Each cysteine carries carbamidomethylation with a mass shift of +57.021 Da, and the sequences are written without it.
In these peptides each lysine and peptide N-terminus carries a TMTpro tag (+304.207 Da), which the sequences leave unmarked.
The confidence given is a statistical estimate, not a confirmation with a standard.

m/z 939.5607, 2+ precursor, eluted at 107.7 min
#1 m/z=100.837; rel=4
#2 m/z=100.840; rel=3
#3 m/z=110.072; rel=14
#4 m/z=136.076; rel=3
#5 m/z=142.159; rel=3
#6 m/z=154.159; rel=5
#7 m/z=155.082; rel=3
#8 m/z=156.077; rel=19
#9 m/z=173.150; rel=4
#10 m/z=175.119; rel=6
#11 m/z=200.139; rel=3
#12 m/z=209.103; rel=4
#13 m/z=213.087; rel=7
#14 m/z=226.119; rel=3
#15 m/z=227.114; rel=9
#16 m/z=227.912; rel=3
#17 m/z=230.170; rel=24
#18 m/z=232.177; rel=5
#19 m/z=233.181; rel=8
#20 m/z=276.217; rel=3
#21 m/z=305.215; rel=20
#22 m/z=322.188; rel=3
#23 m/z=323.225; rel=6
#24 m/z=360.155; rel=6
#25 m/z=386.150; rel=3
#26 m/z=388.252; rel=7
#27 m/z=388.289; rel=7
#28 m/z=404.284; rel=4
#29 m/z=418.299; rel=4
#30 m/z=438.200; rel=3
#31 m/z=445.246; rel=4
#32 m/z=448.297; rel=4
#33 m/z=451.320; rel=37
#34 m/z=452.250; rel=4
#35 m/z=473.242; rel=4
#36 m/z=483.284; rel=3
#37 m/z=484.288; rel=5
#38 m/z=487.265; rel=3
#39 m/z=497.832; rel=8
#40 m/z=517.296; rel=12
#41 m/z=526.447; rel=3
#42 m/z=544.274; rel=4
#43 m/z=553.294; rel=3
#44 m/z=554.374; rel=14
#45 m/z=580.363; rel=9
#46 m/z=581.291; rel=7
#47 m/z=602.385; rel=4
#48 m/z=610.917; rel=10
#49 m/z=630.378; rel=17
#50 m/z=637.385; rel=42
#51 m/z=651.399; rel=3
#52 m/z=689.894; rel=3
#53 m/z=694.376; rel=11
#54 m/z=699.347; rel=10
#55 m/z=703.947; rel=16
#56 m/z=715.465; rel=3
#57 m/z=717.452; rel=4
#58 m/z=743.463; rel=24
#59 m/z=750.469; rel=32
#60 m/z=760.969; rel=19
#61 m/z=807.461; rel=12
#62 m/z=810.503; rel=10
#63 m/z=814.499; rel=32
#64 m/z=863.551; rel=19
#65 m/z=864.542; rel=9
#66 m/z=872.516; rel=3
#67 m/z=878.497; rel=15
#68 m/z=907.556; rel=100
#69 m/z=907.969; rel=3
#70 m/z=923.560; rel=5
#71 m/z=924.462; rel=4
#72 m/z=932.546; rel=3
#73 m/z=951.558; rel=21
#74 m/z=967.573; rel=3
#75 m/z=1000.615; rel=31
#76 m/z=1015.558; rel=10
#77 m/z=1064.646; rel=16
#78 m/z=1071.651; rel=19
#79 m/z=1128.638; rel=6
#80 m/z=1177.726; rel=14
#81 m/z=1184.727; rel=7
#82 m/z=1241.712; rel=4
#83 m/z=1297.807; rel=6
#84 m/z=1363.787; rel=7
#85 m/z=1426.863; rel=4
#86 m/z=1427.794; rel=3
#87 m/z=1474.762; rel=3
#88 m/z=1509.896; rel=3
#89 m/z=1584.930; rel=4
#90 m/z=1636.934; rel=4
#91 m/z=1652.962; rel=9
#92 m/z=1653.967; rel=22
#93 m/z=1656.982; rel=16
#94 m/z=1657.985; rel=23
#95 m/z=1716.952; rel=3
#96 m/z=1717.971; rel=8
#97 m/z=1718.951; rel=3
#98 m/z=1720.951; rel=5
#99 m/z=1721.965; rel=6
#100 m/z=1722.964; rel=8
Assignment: M(+15.99)ELLAHLLGEK
Confidence: 0.90
Mods: oxidation on M1
Elemental formula: C72[13C]14H146N16[15N]4O23S
Error: +6.8 ppm
Share of listed intensity explained: 56%
Backbone bonds with an ion: 10 of 10
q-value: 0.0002
Source protein: Glutathione S-transferase kappa 1 (GSTK1, Q9Y2Q3)
Location: 203-213
Protein's organism: Homo sapiens
Marked peaks:
m/z 110.07: Imm-H
m/z 305.22: intact tag
m/z 322.19: internal-LAH
m/z 451.32: y1
m/z 452.25: b1
m/z 517.30: b2-CH4SO
m/z 553.29: a2
m/z 580.36: y2
m/z 581.29: b2
m/z 630.38: b3-CH4SO
m/z 637.39: y3
m/z 694.38: b3
m/z 743.46: b4-CH4SO
m/z 750.47: y4
m/z 807.46: b4
m/z 814.50: b5-CH4SO
m/z 863.55: y5
m/z 878.50: b5
m/z 907.56: precursor-CH4SO++
m/z 951.56: b6-CH4SO
m/z 1000.62: y6
m/z 1015.56: b6
m/z 1064.65: b7-CH4SO
m/z 1071.65: y7
m/z 1128.64: b7
m/z 1177.73: b8-CH4SO
m/z 1184.73: y8
m/z 1241.71: b8
m/z 1297.81: y9
m/z 1363.79: b10-CH4SO
m/z 1426.86: y10
m/z 1427.79: b10

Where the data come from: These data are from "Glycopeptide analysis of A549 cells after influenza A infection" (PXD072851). Sample details: organism: Homo sapiens; influenza A virus; strain: A549; material: cells; fraction: F13. The digest was prepared with trypsin. Fragmentation: HCD.